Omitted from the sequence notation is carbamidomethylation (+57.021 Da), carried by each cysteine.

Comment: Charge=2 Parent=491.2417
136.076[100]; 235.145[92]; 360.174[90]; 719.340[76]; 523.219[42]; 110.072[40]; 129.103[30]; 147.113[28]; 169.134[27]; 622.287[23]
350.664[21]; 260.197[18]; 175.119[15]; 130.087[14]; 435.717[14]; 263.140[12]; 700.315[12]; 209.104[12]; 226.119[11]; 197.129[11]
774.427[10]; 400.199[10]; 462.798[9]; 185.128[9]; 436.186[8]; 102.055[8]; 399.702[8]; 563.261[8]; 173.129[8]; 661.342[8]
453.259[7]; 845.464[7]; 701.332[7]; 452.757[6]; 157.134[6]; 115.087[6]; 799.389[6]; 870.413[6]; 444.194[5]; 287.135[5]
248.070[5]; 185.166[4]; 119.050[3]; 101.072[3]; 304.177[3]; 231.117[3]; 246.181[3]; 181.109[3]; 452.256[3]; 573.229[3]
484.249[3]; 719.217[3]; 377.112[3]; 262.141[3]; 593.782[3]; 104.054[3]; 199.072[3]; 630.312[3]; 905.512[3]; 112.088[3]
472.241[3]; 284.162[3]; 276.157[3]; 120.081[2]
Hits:
* YVPVSCEK, 99%
Modified residues: only the fixed ones | Theoretical neutral mass: 980.4637 Da | Matched intensity: 65% | Backbone bonds with an ion: 6 of 7 | Organism: Homo sapiens
Peak assignments: 147.113 y1 | 276.157 y2 | 436.186 y3 | 523.219 y4 | 622.287 y5 | 719.340 y6 | 360.174 y6++ | 263.140 b2 | 129.103 y1-H2O | 130.087 y1-NH3 | 701.332 y6-H2O | 235.145 a2 | 169.134 int(VP-CO) | 197.129 int(VP) | 248.070 int(SC) | 284.162 int(PVS) | 377.112 int(SCE) | 444.194 int(PVSC) | 102.055 Imm-E | 136.076 Imm-Y

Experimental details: The biological source of the sample is Homo sapiens. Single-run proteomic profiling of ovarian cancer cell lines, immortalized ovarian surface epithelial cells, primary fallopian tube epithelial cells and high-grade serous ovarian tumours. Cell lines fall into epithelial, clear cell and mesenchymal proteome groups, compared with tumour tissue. Experimental condition: material: cell line; strain: TOV112D. Cleaved with trypsin. How were the ions fragmented? By HCD.